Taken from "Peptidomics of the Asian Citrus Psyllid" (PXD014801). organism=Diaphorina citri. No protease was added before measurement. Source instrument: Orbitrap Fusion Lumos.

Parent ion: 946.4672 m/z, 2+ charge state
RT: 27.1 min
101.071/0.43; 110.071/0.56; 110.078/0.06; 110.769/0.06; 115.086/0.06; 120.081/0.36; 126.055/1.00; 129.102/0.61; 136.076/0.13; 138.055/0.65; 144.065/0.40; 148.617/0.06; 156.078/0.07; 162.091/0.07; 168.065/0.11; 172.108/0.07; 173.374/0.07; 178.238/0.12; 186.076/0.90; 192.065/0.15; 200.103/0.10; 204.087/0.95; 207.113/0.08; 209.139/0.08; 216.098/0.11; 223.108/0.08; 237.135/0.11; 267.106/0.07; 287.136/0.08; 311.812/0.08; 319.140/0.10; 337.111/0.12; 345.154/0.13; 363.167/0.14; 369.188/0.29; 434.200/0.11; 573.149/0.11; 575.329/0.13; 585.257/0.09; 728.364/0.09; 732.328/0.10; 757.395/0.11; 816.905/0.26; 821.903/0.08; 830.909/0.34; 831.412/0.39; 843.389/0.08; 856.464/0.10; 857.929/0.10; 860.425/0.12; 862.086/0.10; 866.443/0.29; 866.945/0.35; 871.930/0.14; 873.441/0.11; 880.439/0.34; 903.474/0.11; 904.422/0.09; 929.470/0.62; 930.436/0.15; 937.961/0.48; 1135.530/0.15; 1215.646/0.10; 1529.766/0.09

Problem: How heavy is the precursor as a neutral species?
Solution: 1890.920 Da, from (m/z − 1.00728) × 2.

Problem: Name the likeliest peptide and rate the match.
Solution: {"FSQAQDNIKKFSEHVN": "very high, 99%"}

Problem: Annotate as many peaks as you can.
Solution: 369.188 = y3; 585.257 = y5; 732.328 = y6; 860.425 = y7; 1215.646 = y10; 1529.766 = y13; 363.167 = b3; 434.200 = b4; 904.422 = b8; 830.909 = b14++; 880.439 = b15++; 843.389 = y7-NH3; 345.154 = b3-H2O; 821.903 = b14-H2O++; 871.930 = b15-NH3++; 207.113 = a2; 937.961 = precursor-NH3++; 287.136 = internal-SQA; 101.071 = Imm-Q; 110.071 = Imm-H; 120.081 = Imm-F; 831.412 = b14++ 13C

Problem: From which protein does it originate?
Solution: Uncharacterized protein LOC108252078 (LOC108252078, A0A1S4E8J2), residues 43 to 58.